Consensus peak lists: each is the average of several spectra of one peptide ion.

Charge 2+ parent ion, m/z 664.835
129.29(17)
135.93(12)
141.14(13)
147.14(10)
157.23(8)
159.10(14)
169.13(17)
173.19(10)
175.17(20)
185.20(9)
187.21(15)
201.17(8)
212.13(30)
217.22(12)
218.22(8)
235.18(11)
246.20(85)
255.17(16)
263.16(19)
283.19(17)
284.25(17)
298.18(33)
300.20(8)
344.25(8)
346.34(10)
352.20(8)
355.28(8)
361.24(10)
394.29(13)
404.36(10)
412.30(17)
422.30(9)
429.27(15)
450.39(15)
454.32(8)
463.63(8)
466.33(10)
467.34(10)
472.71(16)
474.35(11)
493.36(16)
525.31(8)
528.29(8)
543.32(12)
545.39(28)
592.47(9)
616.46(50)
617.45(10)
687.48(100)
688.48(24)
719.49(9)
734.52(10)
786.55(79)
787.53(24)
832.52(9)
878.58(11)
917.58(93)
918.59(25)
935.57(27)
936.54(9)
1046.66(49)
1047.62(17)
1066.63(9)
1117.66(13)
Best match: GGPAEMVAAALDAR
Conf.: 99%
Modified residues: none | Chemical formula: C55H93N17O19S | Calculated mass: 1327.6554 Da | Stretches of unproven order: G1-P3
Fragment assignments: 175.17 -> y1, 246.20 -> y2, 361.24 -> y3, 474.35 -> y4, 545.39 -> y5, 616.46 -> y6, 687.48 -> y7, 786.55 -> y8, 917.58 -> y9, 1046.66 -> y10, 1117.66 -> y11, 212.13 -> b3, 283.19 -> b4, 412.30 -> b5, 543.32 -> b6, 157.23 -> y1-H2O, 394.29 -> b5-H2O, 525.31 -> b6-H2O, 255.17 -> a4, 344.25 -> y3-NH3 or y7++, 617.45 -> y6 isotope, 688.48 -> y7 isotope, 787.53 -> y8 isotope, 918.59 -> y9 isotope, 1047.62 -> y10 isotope

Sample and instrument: The sample is from Zea mays. Dissociation method: HCD. Expect fragment mass errors of up to 0.5 m/z.